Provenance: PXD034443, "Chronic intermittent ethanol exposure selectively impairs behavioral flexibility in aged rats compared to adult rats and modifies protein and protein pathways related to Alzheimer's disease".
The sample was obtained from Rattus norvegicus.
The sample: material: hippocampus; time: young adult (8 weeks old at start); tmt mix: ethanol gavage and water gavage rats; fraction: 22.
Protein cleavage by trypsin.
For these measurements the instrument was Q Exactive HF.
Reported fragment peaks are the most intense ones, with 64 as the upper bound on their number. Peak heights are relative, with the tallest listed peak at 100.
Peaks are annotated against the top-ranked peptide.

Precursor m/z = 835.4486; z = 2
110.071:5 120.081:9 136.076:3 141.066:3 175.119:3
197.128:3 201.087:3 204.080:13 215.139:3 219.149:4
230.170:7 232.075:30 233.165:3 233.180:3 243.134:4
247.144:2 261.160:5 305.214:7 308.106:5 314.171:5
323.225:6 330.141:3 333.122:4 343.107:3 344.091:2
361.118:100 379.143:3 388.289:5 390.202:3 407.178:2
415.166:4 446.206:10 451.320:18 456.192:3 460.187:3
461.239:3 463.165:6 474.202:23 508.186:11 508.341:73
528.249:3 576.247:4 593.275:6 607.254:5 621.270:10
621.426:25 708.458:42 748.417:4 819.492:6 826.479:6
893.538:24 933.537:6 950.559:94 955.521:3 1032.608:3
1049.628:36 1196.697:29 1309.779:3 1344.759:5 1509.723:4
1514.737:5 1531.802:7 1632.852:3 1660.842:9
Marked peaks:
  451.320 y1 +K(+304.21)
  508.341 y2 +G
  621.426 y3 +I
  708.458 y4 +S
  893.538 y6 +GQ
  950.559 y7 +G
  1049.628 y8 +V
  1196.697 y9 +F
  1309.779 y10 +I
  232.075 b2 +C(+57.02)A
  361.118 b3 +E
  474.202 b4 +I
  621.270 b5 +F
  819.492 y5-NH3
  933.537 y7-NH3
  1032.608 y8-NH3
  343.107 b3-H2O
  456.192 b4-H2O
  204.080 a2
  333.122 a3
  446.206 a4
  593.275 a5
  201.087 int AE
  215.139 int EI-CO
  219.149 int FV-CO
  233.165 int IF-CO
  243.134 int EI
  247.144 int FV
  261.160 int IF
  314.171 int AEI
  330.141 int GGQS
  390.202 int EIF
  461.239 int AEIF
  120.081 immonium F
  305.214 cleaved tag
First choice: C(+57.02)AEIFVGGQSIGK(+304.21)
P(correct): 99%
Mods: carbamidomethylation on C1 and a TMTpro tag on K13
Precursor error: -0.2 ppm
Matched intensity: 82%
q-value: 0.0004
Observed mass: 1668.883 Da